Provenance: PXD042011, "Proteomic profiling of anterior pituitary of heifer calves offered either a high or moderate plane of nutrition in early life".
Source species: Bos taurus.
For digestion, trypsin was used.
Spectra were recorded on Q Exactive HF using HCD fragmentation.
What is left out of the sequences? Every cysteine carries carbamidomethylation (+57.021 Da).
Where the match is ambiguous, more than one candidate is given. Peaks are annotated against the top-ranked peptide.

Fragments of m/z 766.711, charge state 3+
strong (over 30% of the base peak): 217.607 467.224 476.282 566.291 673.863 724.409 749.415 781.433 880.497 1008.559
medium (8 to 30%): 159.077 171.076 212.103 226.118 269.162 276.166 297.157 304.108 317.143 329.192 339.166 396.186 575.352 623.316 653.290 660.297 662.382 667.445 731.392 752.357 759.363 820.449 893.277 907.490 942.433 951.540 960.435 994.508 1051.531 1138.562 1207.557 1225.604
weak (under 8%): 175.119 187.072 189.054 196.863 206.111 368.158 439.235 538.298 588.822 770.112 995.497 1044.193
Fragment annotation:
175.119: y1
276.166: y2
476.282: y4
575.352: y5
662.382: y6
749.415: y7
820.449: y8
907.490: y9
994.508: y10
1051.531: y11
1138.562: y12
1225.604: y13
159.077: b2
317.143: b4
660.297: b8
759.363: b9
960.435: b12
731.392: y7-H2O
212.103: b3-H2O
942.433: b12-H2O
Possible identities: {"ASASSGAQVGGSISSGSSASSVTVTR": "99%"}
Modified residues: none; Chemical formula: C90H156N30O40; Share of listed intensity explained: 34%; Bonds covered: 17 of 25; From protein: Prelamin-A/C (LMNA, A0AAA9SIS5); Residues: 599-624; Measured neutral mass: 2297.111 Da; Order not fixed by the main ion series: A1-S2, A3-S4, S5-Q8, G10-S12, T23-V24